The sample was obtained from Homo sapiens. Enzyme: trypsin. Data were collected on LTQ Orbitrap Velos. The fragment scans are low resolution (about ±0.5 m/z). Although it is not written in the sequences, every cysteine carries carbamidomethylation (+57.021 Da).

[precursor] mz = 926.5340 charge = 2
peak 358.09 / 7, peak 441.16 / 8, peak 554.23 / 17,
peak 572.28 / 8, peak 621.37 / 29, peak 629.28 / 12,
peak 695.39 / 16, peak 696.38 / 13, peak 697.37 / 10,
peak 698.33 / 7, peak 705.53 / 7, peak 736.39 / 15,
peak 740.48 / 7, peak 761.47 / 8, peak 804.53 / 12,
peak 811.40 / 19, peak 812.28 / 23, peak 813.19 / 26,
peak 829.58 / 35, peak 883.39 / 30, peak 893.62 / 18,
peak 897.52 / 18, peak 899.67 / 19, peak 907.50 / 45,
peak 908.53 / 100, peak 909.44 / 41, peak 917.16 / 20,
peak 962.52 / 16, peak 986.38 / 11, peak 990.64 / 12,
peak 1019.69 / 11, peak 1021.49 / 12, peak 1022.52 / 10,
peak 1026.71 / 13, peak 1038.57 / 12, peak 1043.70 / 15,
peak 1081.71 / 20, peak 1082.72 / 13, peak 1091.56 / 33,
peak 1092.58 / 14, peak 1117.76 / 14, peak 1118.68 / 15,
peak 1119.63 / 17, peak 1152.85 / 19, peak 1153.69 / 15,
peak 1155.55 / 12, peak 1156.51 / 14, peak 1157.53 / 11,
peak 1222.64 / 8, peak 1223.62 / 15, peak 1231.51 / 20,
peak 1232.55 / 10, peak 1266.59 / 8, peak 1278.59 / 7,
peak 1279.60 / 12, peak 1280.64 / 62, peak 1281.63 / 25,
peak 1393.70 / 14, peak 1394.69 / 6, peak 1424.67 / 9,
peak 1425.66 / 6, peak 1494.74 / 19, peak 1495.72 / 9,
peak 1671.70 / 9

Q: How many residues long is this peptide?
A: Number of residues: 16.

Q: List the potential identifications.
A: GHYTIGK(+4.03)EIIDLVLDR(+6.02)
Reliability: 0.99

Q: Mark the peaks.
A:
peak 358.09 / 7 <b3>, peak 441.16 / 8 <b4-H2O>, peak 554.23 / 17 <b5-H2O>,
peak 572.28 / 8 <b5>, peak 621.37 / 29 <y5>, peak 629.28 / 12 <b6>,
peak 695.39 / 16 <?>, peak 696.38 / 13 <?>, peak 697.37 / 10 <?>,
peak 698.33 / 7 <?>, peak 705.53 / 7 <?>, peak 736.39 / 15 <y6>,
peak 740.48 / 7 <?>, peak 761.47 / 8 <b7>, peak 804.53 / 12 <?>,
peak 811.40 / 19 <?>, peak 812.28 / 23 <?>, peak 813.19 / 26 <?>,
peak 829.58 / 35 <y14++>, peak 883.39 / 30 <?>, peak 893.62 / 18 <?>,
peak 897.52 / 18 <?>, peak 899.67 / 19 <?>, peak 907.50 / 45 <?>,
peak 908.53 / 100 <?>, peak 909.44 / 41 <?>, peak 917.16 / 20 <?>,
peak 962.52 / 16 <y8>, peak 986.38 / 11 <b9-NH3>, peak 990.64 / 12 <?>,
peak 1019.69 / 11 <?>, peak 1021.49 / 12 <?>, peak 1022.52 / 10 <?>,
peak 1026.71 / 13 <?>, peak 1038.57 / 12 <?>, peak 1043.70 / 15 <?>,
peak 1081.71 / 20 <?>, peak 1082.72 / 13 <?>, peak 1091.56 / 33 <y9>,
peak 1092.58 / 14 <y9 isotope>, peak 1117.76 / 14 <?>, peak 1118.68 / 15 <?>,
peak 1119.63 / 17 <?>, peak 1152.85 / 19 <?>, peak 1153.69 / 15 <?>,
peak 1155.55 / 12 <?>, peak 1156.51 / 14 <?>, peak 1157.53 / 11 <?>,
peak 1222.64 / 8 <?>, peak 1223.62 / 15 <y10>, peak 1231.51 / 20 <b11>,
peak 1232.55 / 10 <b11 isotope>, peak 1266.59 / 8 <?>, peak 1278.59 / 7 <?>,
peak 1279.60 / 12 <?>, peak 1280.64 / 62 <y11>, peak 1281.63 / 25 <y11 isotope>,
peak 1393.70 / 14 <y12>, peak 1394.69 / 6 <y12 isotope>, peak 1424.67 / 9 <?>,
peak 1425.66 / 6 <?>, peak 1494.74 / 19 <y13>, peak 1495.72 / 9 <y13 isotope>,
peak 1671.70 / 9 <b15>

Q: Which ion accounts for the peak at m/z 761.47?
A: The peak at m/z 761.47 is assigned to b7, which represents the first 7 residues (GHYTIGK), charge 1+.

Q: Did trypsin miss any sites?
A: The peptide contains none.

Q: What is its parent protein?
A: Tubulin alpha-1A chain (TUBA1A, Q71U36), residues 106 to 121; number of other genes with the same peptide: 2.